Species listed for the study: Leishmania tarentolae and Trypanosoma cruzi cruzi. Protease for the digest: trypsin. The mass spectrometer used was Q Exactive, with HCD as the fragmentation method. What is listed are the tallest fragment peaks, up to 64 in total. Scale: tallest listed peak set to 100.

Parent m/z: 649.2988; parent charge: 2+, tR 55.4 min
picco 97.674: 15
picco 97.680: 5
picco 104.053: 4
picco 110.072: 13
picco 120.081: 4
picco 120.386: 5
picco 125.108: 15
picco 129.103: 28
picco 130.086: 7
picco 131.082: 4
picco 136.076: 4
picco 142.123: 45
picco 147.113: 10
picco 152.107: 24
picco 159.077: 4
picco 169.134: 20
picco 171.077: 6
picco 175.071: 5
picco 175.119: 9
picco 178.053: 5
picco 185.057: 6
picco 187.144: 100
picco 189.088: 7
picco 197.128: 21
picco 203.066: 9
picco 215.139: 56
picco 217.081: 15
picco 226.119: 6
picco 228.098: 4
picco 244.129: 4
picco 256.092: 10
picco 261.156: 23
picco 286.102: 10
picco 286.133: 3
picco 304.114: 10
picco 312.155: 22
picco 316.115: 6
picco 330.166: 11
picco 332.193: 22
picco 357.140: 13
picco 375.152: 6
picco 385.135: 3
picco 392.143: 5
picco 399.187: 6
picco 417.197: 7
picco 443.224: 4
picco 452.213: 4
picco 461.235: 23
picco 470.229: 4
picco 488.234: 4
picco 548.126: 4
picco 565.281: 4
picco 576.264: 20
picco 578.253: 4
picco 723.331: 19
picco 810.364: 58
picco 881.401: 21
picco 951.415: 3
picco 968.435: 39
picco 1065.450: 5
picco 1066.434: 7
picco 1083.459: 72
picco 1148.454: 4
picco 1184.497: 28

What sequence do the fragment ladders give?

Since the precursor at m/z 649.2988 has charge 2+, its neutral mass is 1296.583 Da.

y ions, from the C-terminus, starting at water plus a proton (19.018):
y1 147.113: +128.095 = K
y2 261.156: +114.043 = N
y3 332.193: +71.037 = A
y4 461.235: +129.042 = E
y5 576.264: +115.029 = D
y6 723.331: +147.067 = F
y7 810.364: +87.033 = S
y8 881.401: +71.037 = A
y9 968.435: +87.034 = S
y10 1083.459: +115.024 = D
y11 1184.497: +101.038 = T
From the last y ion to the intact peptide (MH+): 113.09 = L/I

Starting from a proton (1.007), the b series reads from the N-terminus:
b2 215.139: +214.132 = a gap that may be L/I + T (this step gives no order)
b3 330.166: +115.027 = D
b4 417.197: +87.031 = S
b5 488.234: +71.037 = A

Match = LTDSASFDEANK, mass (calc.) = 1296.583 Da. The mass differences alone cannot distinguish L from I.

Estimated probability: 99%
Matched peaks: 147.113 is y1; 261.156 is y2; 332.193 is y3; 461.235 is y4; 576.264 is y5; 723.331 is y6; 810.364 is y7; 881.401 is y8; 968.435 is y9; 1083.459 is y10; 1184.497 is y11; 215.139 is b2; 330.166 is b3; 417.197 is b4; 488.234 is b5; 129.103 is y1-H2O; 130.086 is y1-NH3; 244.129 is y2-NH3; 443.224 is y4-H2O; 951.415 is y9-NH3; 1065.450 is y10-H2O; 1066.434 is y10-NH3; 197.128 is b2-H2O; 312.155 is b3-H2O; 399.187 is b4-H2O; 470.229 is b5-H2O; 187.144 is a2; 131.082 is int. SA-CO; 159.077 is int. SA; 175.071 is int. DS-CO; 185.057 is int. DS-H2O; 189.088 is int. TD-CO; 203.066 is int. DS; 217.081 is int. TD; 286.102 is int. TDS-H2O; 304.114 is int. TDS; 316.115 is int. DEA; 375.152 is int. TDSA; 392.143 is int. FDE; 120.081 is F immonium